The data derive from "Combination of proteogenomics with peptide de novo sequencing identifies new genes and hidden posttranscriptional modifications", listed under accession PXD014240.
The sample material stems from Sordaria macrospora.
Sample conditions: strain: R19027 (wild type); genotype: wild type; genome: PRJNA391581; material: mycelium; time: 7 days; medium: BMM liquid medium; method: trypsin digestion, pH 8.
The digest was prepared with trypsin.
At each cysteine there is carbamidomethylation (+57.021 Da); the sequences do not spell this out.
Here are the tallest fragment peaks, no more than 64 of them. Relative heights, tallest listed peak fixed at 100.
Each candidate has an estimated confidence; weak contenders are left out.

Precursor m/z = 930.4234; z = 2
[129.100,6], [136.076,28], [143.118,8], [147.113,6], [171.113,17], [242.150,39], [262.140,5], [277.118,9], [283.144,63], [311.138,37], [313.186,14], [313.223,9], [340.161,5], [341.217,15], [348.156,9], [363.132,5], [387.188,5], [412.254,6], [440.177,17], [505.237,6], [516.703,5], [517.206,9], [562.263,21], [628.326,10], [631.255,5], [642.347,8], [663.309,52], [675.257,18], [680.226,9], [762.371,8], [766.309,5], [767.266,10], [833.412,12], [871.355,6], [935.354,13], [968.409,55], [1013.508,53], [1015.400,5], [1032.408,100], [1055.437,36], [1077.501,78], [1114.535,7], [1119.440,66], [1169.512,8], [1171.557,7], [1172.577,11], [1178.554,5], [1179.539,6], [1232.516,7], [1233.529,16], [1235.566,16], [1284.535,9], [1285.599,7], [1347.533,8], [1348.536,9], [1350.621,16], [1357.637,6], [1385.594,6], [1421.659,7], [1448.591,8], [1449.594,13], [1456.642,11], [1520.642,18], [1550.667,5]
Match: YFEANGTPM[Oxidation]AVTGGWDK (prob. 90%)
Modifications: oxidation on M9
Error: +6.8 ppm
Explained intensity: 38%
Protein match: Poly(A)+ RNA export protein (SMACR_05598, A0A8S8ZHL0)
Location: 127-143
Organism: Sordaria macrospora
Ions assigned: 136.08 Y immonium, 147.11 y1, 262.14 y2, 283.14 a2, 311.14 b2, 348.16 internal FEA, 440.18 b3, 505.24 y4, 562.26 y5, 663.31 y6, 762.37 y7, 766.31 b7-NH3, 833.41 y8, 1013.51 y10-CH4SO, 1077.50 y10, 1178.55 y11, 1235.57 y12